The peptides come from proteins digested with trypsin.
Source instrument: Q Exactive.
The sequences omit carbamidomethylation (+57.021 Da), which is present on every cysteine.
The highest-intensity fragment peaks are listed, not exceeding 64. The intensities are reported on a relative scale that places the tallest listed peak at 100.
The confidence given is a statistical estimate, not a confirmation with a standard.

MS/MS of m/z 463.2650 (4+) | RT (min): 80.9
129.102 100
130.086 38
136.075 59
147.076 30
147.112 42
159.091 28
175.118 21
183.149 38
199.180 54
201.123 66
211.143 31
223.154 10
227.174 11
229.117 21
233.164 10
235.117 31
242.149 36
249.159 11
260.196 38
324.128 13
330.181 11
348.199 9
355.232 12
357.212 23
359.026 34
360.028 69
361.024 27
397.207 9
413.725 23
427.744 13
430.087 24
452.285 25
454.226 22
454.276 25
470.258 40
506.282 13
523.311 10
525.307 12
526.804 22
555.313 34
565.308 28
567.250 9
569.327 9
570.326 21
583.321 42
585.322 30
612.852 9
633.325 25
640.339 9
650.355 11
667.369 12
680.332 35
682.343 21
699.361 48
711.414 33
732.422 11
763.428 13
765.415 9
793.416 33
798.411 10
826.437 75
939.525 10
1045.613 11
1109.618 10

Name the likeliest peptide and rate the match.
* DLKLDNVLLDKEGHIK: 99%

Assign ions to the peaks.
m/z 147.11: y1
m/z 260.20: y2
m/z 454.28: y4
m/z 583.32: y5
m/z 711.41: y6
m/z 826.44: y7
m/z 413.73: y7++
m/z 939.53: y8
m/z 470.26: y8++
m/z 526.80: y9++
m/z 229.12: b2
m/z 357.21: b3
m/z 585.32: b5
m/z 699.36: b6
m/z 570.33: b10++
m/z 129.10: y1-H2O
m/z 130.09: y1-NH3
m/z 565.31: y5-H2O
m/z 452.29: b4-H2O
m/z 682.34: b6-NH3
m/z 201.12: a2
m/z 199.18: internal LL-CO
m/z 227.17: internal LL
m/z 324.13: internal EGH

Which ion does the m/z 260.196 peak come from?
Peak at m/z 260.196, assigned y2: the last 2 residues (IK), charge 1+.

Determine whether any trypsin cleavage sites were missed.
Yes, 2; the enzyme did not cut after K3 and K11.

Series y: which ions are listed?
y1, y2, y4, y5, y6, y7, y8 and y9.